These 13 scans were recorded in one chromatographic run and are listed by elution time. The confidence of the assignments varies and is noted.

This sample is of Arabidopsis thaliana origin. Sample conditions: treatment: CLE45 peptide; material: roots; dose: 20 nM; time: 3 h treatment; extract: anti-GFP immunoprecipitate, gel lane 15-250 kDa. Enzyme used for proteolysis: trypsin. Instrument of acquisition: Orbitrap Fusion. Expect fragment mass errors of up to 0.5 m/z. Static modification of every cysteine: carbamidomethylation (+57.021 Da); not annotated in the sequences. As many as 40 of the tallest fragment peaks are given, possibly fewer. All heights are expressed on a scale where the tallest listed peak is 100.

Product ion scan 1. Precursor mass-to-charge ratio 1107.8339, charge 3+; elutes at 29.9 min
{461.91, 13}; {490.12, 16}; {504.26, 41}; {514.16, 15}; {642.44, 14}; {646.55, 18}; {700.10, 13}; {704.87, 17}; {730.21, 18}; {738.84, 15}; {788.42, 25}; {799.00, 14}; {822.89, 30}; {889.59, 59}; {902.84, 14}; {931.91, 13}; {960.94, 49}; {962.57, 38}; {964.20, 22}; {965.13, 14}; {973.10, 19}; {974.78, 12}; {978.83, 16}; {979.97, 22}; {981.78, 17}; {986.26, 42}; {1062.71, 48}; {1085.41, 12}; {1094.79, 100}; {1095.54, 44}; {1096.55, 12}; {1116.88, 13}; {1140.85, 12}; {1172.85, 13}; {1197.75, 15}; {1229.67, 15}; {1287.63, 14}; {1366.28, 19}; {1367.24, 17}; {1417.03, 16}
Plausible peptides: {"DTSDATGTDNGVPESAEKPVQM(+15.99)ETDSKAEAPK": "90%"}
PTMs: oxidation on M22 | Molecular formula: C134H217N37O59S
Fragment annotation:
b5 490.12
y7 or y20³⁺ 730.21
y16²⁺ 902.84
y18²⁺ 981.78
b20²⁺ 986.26
y20²⁺ 1094.79
y22²⁺ 1172.85
y23²⁺ 1229.67
y26²⁺ 1366.28
y27²⁺ 1417.03

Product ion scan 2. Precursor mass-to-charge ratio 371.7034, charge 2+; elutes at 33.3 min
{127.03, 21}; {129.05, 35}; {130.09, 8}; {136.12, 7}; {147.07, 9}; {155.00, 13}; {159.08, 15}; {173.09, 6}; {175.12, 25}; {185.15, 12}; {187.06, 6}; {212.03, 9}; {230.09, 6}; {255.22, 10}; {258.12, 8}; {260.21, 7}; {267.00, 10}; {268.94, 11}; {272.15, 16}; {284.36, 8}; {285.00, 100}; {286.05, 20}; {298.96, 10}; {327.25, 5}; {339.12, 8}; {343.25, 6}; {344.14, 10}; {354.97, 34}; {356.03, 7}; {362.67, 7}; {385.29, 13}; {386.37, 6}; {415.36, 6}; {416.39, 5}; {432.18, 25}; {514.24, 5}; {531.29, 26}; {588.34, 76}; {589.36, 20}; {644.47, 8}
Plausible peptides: {"GPGVAWR": "85%"}
PTMs: none | Molecular formula: C34H51N11O8
Fragment annotation:
a2 127.03
b2 155.00
W immonium 159.08
y1 175.12
b3 212.03
y2-NH3 344.14
p-H2O²⁺ 362.67
y3 432.18
y4-NH3 514.24
y4 531.29
y5 588.34
y5 M+1 589.36

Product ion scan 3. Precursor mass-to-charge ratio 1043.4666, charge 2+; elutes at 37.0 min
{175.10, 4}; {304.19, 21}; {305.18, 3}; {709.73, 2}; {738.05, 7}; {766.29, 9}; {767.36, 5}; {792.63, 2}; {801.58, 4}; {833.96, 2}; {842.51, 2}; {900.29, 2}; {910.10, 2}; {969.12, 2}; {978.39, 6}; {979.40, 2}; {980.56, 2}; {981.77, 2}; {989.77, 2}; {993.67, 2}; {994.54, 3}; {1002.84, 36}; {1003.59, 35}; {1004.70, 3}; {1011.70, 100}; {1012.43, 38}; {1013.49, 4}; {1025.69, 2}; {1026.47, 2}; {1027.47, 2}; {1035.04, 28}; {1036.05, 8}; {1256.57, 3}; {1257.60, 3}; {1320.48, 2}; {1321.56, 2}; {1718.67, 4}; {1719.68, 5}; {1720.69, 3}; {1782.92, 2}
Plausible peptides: {"QYETM(+15.99)AVLRPDMSEDER": "90%"}
PTMs: oxidation on M5 | Molecular formula: C85H136N24O33S2
Fragment annotation:
y1 175.10
y2 304.19
y6 766.29
y6 M+1 767.36
y8 978.39
b15 1782.92

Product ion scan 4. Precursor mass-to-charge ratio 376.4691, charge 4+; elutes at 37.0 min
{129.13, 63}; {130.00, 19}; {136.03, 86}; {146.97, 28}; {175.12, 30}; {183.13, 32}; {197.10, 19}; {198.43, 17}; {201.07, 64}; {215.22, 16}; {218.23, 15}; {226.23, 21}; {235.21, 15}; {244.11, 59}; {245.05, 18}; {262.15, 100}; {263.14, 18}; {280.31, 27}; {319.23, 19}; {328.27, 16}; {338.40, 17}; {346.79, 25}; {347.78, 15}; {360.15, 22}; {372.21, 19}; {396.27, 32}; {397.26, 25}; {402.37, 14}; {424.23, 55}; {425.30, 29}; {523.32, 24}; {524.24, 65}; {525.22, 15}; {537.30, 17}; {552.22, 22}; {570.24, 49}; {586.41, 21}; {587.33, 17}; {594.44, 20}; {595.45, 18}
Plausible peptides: no peptide assigned

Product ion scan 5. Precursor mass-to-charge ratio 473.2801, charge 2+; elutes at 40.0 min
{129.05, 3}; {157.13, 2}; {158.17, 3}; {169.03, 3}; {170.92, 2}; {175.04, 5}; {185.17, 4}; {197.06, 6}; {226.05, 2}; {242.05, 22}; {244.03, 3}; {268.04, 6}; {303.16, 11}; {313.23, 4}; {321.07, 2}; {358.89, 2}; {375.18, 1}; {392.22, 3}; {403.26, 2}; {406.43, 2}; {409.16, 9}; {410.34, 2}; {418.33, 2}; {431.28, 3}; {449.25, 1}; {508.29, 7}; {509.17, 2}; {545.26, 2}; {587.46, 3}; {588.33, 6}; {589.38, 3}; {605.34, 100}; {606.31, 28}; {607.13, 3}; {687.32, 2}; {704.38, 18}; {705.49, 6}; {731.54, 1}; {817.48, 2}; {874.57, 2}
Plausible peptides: {"AGIVPVSFR": "75%", "AGIVPVAYR": "15%"}
More than one peptide fits the precursor and some of the fragments.
Fragment annotation, taking the likeliest candidate:
b2 129.05
y1-H2O 157.13
y1-NH3 158.17
y1 175.04
b3 242.05
y5²⁺ 303.16
a4 313.23
y3-NH3 392.22
y3 409.16
y4 508.29
y4 M+1 509.17
y5-NH3 588.33
y5-NH3 M+1 589.38
y5 605.34
y6 704.38
y6 M+1 705.49
y8 874.57

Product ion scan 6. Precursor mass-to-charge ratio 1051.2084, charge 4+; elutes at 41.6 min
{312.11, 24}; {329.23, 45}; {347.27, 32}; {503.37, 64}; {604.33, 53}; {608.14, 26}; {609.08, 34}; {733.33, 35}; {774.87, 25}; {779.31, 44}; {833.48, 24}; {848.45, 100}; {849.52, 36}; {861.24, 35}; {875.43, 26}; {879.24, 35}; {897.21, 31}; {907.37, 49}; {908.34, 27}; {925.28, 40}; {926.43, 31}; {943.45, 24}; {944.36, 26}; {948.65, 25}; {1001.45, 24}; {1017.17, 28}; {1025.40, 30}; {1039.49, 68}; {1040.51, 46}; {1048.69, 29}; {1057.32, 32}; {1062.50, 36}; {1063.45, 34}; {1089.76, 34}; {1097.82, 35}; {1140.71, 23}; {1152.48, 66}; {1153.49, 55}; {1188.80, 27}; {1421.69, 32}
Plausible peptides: {"FKM(+15.99)PDVASM(+15.99)IPNTDGSEAATVAQEEEDDEDVDETGVEAK": "90%"}
PTMs: oxidation on M3 and oxidation on M9 | Molecular formula: C172H269N43O75S2
Fragment annotation:
y3 347.27
y5 503.37
y6 604.33
y7 733.33
y8 848.45
y8 M+1 849.52
b8-NH3 875.43
b9 1039.49
b9 M+1 1040.51
b20²⁺ 1048.69
y10 1062.50
b21²⁺ 1097.82
b10 1152.48
b10 M+1 1153.49
b23-H2O²⁺ 1188.80
y13 1421.69

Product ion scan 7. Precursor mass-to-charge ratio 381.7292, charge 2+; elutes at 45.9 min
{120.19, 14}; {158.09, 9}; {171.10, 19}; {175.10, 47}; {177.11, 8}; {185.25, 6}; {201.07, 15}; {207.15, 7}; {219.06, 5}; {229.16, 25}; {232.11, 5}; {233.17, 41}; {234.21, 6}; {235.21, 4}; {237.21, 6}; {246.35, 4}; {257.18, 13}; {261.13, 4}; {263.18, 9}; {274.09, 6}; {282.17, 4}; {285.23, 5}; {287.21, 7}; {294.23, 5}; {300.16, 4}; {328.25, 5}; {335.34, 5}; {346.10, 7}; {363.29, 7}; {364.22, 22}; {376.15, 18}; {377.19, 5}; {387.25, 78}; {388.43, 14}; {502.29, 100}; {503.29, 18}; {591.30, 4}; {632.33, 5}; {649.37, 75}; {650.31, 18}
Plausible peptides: unknown

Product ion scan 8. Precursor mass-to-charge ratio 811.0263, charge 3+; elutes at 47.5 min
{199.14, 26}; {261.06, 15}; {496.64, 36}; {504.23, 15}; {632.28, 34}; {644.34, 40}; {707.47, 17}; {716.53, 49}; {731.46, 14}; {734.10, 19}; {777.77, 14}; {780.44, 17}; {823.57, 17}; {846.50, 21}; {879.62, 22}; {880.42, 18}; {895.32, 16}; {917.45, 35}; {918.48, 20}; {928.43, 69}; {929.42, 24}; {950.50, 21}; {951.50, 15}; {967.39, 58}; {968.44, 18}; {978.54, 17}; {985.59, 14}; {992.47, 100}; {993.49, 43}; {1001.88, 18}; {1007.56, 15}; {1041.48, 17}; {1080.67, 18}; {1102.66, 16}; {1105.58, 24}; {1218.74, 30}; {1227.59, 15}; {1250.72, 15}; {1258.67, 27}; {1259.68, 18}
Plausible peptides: {"YLQMSDDNPYVIPDM(+15.99)EPTMR": "80%", "YLQMSDDNPYVIPDMEPTM(+15.99)R": "10%"}
The peaks do not settle the modification site.
Fragment annotation, taking the likeliest candidate:
y8²⁺ 496.64
y4 504.23
y6 780.44
y7 895.32
b8-NH3 950.50
b8-NH3 M+1 951.50
b8 967.39
b8 M+1 968.44
y8 992.47
y8 M+1 993.49
y9 1105.58
b10 1227.59

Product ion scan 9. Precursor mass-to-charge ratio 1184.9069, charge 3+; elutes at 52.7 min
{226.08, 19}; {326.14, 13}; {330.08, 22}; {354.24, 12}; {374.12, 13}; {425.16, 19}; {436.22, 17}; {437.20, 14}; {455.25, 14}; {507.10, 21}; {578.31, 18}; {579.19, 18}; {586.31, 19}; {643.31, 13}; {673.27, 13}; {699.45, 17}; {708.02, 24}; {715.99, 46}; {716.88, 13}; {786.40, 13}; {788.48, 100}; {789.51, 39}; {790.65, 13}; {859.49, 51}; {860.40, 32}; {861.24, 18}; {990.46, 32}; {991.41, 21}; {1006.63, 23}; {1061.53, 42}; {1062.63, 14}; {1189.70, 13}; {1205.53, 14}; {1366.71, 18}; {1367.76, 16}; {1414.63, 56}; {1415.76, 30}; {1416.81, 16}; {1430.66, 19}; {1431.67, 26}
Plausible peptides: {"ETLEMLASLGM(+15.99)SDTSGISAVEPQQAMAPIAAFGGR": "85%"}
PTMs: oxidation on M11 | Molecular formula: C150H246N40O53S3
Fragment annotation:
b3-H2O 326.14
y4 436.22
b4-H2O 455.25
y6 578.31
y14²⁺ 708.02
y8 788.48
y8 M+1 789.51
y9 859.49
y9 M+1 860.40
y10 990.46
y10 M+1 991.41
y11 1061.53
y11 M+1 1062.63
y12 1189.70
a13 1366.71
y14 1414.63
y14 M+1 1415.76
b28²⁺ 1431.67

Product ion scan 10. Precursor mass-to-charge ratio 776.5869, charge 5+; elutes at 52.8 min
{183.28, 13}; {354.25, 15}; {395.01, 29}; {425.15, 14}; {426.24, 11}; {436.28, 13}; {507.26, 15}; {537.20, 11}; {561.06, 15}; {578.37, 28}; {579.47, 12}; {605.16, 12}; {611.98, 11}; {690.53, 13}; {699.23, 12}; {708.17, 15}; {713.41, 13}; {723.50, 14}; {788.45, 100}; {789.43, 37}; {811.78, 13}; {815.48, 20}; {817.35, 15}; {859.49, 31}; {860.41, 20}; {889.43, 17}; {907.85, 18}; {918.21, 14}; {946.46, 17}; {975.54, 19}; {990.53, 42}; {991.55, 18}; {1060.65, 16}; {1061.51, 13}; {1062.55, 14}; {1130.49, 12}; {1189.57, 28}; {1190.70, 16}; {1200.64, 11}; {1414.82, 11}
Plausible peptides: {"VDKETLEMLASLGMSDTSGISAVEPQQAMAPIAAFGGR": "90%"}
PTMs: none | Molecular formula: C165H272N44O57S3
Fragment annotation:
y8²⁺ 395.01
y4 436.28
y5 507.26
y6 578.37
y6 M+1 579.47
y14²⁺ 708.17
y8 788.45
y8 M+1 789.43
b7 815.48
y9 859.49
y9 M+1 860.41
b8 946.46
y10 990.53
y10 M+1 991.55
b10 1130.49
y12 1189.57
y12 M+1 1190.70
b11-NH3 1200.64
y14 1414.82

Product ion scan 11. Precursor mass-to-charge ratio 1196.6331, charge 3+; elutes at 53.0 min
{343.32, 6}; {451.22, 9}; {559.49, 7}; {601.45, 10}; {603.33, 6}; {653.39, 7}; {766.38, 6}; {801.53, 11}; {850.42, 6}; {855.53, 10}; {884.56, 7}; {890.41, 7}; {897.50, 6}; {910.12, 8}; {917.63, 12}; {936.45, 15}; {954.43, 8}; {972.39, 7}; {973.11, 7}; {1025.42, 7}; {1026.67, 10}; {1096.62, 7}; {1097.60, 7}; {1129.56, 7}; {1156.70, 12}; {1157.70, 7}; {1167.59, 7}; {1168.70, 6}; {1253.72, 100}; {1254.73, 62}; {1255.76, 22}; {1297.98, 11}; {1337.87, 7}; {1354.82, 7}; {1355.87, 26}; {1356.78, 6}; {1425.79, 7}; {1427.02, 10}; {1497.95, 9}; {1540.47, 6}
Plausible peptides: {"VMDFGSVFLPSPTKGDTAVAAAATPGANIAELIISR": "90%"}
PTMs: none | Molecular formula: C160H259N41O50S
Fragment annotation:
y5 601.45
y7 801.53
a8 855.53
b17²⁺ 890.41
y8-NH3 897.50
y32-H2O³⁺ 1026.67
y23-H2O²⁺ 1096.62
y11 1156.70
y11 M+1 1157.70
y12 1253.72
y12 M+1 1254.73
y13 1354.82
y14 1425.79
y29²⁺ 1427.02

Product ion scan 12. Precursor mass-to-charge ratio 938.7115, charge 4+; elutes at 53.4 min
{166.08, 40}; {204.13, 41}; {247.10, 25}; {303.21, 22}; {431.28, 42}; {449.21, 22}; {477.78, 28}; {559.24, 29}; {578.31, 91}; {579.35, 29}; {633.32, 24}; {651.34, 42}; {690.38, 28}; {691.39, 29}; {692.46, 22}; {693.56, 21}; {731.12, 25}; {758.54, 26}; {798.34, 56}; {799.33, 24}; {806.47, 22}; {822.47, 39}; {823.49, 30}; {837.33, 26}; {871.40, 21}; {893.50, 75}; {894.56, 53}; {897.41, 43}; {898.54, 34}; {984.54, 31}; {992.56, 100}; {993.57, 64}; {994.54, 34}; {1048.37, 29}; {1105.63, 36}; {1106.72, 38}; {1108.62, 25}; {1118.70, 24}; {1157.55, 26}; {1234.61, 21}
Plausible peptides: {"VM(+15.99)PNTPAAVGEAASVM(+15.99)SLGTGATEEDGAIVAMLFGAVGK": "90%"}
PTMs: oxidation on M2 and oxidation on M16 | Molecular formula: C160H263N41O56S3
Fragment annotation:
y2 204.13
b2 247.10
y3 303.21
y5 431.28
b9²⁺ 449.21
b10²⁺ 477.78
b5 559.24
y6 578.31
y6 M+1 579.35
y7 691.39
b8 798.34
b8 M+1 799.33
y8 822.47
y9 893.50
y9 M+1 894.56
b9 897.41
y10 992.56
y10 M+1 993.57
y11 1105.63

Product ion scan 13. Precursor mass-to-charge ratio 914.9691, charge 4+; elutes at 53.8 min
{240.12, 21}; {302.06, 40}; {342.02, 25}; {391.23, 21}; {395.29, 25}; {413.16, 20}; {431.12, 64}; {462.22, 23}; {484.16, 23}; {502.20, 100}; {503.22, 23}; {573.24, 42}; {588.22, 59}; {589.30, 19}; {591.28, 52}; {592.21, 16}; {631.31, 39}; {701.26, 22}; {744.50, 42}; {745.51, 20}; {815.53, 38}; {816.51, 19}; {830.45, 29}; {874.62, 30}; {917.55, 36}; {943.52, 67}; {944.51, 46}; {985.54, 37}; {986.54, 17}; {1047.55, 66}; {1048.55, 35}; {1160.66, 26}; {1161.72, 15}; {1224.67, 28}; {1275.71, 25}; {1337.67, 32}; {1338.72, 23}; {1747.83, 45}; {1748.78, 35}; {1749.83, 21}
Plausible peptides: {"(+42.01)-SGDEAAPVVVPPPVAEPAAIPEDMDLMTALELTLR": "90%"}
PTMs: acetylation on the N-terminus | Molecular formula: C161H262N38O54S2
Fragment annotation:
b3 302.06
b4-H2O 413.16
b4 431.12
b5-H2O 484.16
b5 502.20
b5 M+1 503.22
b6 573.24
y5 631.31
y6 744.50
y6 M+1 745.51
y7 815.53
y7 M+1 816.51
y15²⁺ 874.62
y9 1047.55
y9 M+1 1048.55
y10 1160.66
y10 M+1 1161.72
y11 1275.71
y15 1747.83
y15 M+1 1748.78